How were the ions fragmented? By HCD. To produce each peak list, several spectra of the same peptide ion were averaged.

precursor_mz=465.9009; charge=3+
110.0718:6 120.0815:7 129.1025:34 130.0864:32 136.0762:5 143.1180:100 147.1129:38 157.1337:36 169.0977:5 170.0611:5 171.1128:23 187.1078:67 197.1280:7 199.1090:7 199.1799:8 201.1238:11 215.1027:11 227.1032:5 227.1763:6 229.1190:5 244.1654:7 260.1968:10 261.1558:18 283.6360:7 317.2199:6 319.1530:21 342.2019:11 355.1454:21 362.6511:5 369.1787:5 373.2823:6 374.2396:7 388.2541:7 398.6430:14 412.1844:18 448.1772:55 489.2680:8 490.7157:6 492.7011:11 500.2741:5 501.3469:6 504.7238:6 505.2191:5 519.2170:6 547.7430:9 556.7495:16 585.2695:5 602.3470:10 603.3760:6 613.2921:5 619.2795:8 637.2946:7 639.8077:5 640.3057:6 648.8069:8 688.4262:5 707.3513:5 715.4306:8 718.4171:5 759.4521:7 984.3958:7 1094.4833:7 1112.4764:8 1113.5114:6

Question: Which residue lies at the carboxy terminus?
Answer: That is lysine (K).

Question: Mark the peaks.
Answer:
- y1 +K, 147.1129
- y2 +I, 260.1968
- y3 +G, 317.2199
- y4 +A, 388.2541
- y5 +L, 501.3469
- y11, 1112.4764
- y11 2+, 556.7495
- y12 2+ +I, 613.2921
- y13 2+ +A, 648.8069
- b2 +VA, 171.1128
- y1-H2O, 129.1025
- y1-NH3, 130.0864
- y8-NH3 2+, 412.1844
- y10-NH3 2+, 504.7238
- y11-H2O, 1094.4833
- y11-H2O 2+, 547.7430
- y13-H2O 2+, 639.8077
- y13-NH3 2+, 640.3057
- a2, 143.1180
- y10-NH3 2+ 13C, 505.2191

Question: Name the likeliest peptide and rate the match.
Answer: VAISGQDADLAGIK with a potassium ion in place of a proton (+37.956 Da) (unlocalised)
How sure: high
Other candidates: none

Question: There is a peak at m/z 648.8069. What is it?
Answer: The ion y13 2+ accounts for m/z 648.8069: the last 13 residues (AISGQDADLAGIK), charge 2+.

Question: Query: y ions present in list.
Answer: y1, y2, y3, y4, y5, y11, y12 and y13.

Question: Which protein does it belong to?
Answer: D-xylose-binding periplasmic protein (xylF, P37387), residues 239 to 252.

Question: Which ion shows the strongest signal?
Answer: Ion: a2. m/z: 143.1180. Corresponds to the first 2 residues (VA), charge 1+, minus CO.